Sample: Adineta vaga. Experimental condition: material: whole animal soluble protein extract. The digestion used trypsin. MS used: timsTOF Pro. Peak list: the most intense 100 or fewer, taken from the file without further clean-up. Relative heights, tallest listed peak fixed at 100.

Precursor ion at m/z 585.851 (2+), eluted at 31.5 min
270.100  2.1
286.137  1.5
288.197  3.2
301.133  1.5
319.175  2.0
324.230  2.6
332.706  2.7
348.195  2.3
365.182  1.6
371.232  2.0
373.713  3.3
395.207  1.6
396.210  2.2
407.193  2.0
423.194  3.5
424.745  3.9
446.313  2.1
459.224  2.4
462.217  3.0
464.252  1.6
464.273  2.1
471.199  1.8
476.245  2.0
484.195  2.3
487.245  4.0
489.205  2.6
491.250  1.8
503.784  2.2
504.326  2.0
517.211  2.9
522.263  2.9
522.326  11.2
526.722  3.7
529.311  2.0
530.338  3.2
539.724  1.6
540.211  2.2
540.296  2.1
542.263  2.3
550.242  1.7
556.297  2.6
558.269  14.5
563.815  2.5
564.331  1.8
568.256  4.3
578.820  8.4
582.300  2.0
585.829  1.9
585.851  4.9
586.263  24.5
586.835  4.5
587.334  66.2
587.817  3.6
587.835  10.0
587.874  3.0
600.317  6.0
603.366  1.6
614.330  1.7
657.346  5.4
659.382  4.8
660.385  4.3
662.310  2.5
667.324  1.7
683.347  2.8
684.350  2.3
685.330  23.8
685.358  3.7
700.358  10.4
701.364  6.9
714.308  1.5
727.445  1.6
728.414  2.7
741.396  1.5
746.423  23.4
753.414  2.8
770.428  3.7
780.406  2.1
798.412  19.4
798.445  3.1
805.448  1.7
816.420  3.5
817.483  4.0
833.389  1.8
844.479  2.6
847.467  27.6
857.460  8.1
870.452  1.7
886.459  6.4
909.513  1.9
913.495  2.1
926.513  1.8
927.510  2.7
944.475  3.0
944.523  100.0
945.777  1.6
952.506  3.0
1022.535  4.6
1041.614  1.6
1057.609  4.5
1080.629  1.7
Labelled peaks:
internal HY	301.133
b3	324.230
y6²⁺	373.713
y8-NH3²⁺	464.252
b9-H2O²⁺	503.784
y4	522.326
y9²⁺	529.311
p²⁺	585.851
internal PTSHY	586.263
y5	659.382
internal PTSHYV	685.330
y6-H2O	728.414
y6	746.423
y7	847.467
y8-H2O	926.513
y8-NH3	927.510
y8	944.523
y9	1057.609
Proposed sequence: ILPTSHYVLK - near certain
Modifications: none; Chemical formula: C56H91N13O14; Matched intensity: 42%; Backbone bonds with an ion: 6 of 9; Precursor neutral mass: 1169.687 Da